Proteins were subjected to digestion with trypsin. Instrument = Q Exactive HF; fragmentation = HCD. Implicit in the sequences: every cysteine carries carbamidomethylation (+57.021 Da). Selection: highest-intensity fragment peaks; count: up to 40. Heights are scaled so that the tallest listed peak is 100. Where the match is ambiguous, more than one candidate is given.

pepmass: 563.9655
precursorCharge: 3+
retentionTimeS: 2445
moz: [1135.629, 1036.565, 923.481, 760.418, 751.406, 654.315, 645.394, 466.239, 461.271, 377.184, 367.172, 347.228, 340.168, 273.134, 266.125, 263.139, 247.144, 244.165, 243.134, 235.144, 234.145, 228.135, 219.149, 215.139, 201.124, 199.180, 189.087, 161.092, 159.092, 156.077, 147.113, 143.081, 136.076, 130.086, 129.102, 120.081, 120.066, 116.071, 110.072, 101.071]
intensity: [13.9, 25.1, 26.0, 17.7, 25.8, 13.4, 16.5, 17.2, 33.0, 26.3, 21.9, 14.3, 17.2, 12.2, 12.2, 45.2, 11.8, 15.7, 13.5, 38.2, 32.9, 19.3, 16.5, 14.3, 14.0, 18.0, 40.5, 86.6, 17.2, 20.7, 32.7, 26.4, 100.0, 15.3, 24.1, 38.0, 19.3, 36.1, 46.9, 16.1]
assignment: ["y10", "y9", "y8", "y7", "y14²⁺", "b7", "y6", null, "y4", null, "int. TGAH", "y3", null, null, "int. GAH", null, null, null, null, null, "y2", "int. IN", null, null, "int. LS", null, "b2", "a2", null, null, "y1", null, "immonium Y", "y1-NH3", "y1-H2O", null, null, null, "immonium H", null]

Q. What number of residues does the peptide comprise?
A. A total of 16 residues.

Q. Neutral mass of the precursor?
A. Computed: 1688.875 Da. Method: (m/z − 1.00728) × 3.

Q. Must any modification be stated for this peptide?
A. No, there is none to report.

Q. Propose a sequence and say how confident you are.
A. TSTGAHVLYDAINLSK
Match probability: 99%